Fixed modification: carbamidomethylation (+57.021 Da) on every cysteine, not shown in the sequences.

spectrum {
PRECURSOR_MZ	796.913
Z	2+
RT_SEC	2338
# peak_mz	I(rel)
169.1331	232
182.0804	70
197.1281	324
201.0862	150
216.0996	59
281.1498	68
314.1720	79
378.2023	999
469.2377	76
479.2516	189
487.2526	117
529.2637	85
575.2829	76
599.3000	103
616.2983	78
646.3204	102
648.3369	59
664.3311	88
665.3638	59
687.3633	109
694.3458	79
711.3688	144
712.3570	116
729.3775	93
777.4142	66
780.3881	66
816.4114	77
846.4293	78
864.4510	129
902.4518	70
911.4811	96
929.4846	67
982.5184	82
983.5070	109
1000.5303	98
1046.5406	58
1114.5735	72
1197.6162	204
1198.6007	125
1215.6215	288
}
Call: AELNTSLSLANTPVY
Confidence: 99%
Modified residues: none | Calculated mass: 1591.8094 Da | Bond coverage: 12 of 14 | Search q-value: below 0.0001 | Organism: Ferrimicrobium acidiphilum | Neutral mass: 1591.811 Da | Peptide ends: one end was not made by the enzyme | Order not fixed by the main ion series: A1-E2, N4-T5
Interpreted peaks:
  378.2023 y3
  197.1281 internal-PV
  1215.6215 b12
  169.1331 internal-PV-CO
  1197.6162 b12-H2O
  479.2516 y4
  201.0862 b2
  711.3688 b7-H2O
  864.4510 y8
  1198.6007 b12-NH3
  712.3570 b7-NH3
  983.5070 b10-NH3
  646.3204 y6-H2O
  1000.5303 b10
  911.4811 b9-H2O
  729.3775 b7
  664.3311 y6
  529.2637 b5
  982.5184 b10-H2O
  314.1720 b3
  616.2983 b6
  846.4293 y8-H2O
  816.4114 b8
  575.2829 y5-H2O
  1114.5735 b11
  182.0804 y1
  281.1498 y2
  929.4846 b9
  777.4142 y7
  216.0996 internal-NT
  1046.5406 y10-H2O

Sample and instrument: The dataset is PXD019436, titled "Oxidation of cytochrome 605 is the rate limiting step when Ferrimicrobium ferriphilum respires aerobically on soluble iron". The sample derives from Ferrimicrobium acidiphilum DSM 19497. Sample details: strain: DSM 19497; material: cells. Cleavage enzyme: trypsin. The fragmentation method was HCD, and the measurements were made on Orbitrap Fusion.